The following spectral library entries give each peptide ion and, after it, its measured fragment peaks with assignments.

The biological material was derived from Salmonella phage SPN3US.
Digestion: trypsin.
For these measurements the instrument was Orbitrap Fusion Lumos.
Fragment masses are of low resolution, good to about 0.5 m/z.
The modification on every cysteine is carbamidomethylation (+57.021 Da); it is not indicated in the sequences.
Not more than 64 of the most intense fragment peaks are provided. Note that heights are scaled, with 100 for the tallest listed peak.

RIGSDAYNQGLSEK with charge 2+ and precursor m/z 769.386
129.07	16	a1 or y1-H2O
130.19	12	?
136.09	6	imm(Y)
147.12	21	y1
175.12	8	?
231.13	3	?
240.13	6	?
243.14	4	?
258.13	12	y2-H2O
276.17	27	y2
277.19	10	?
294.17	4	?
310.20	8	b3-NH3
326.14	5	?
328.19	5	?
345.18	4	y3-H2O
348.21	5	?
351.21	12	?
363.20	28	y3
422.26	7	?
424.18	3	?
431.26	4	?
439.23	8	?
447.83	5	?
476.24	8	y4
493.26	11	?
494.33	4	?
503.32	5	?
510.30	4	?
512.29	4	b5-NH3
523.27	9	?
524.33	6	?
529.25	21	b5
531.70	14	b10^2+
533.25	12	y5
541.32	100	?
595.27	6	?
600.29	12	b6
623.20	10	?
640.34	4	?
641.25	5	?
644.39	4	?
661.29	5	y6
672.48	4	?
707.30	10	?
725.33	6	?
735.33	6	a7
751.45	29	?
752.47	7	?
760.65	17	p-H2O^2+
761.41	3	?
763.33	17	b7
775.29	4	y7
877.33	13	b8
977.46	7	a9
1005.39	10	b9
1009.42	6	y9
1045.36	4	b10-NH3
1062.43	19	b10
1147.46	12	?
1175.45	11	b11
1234.55	4	a12
1262.55	4	b12
1391.45	3	?
Est. probability: 0.99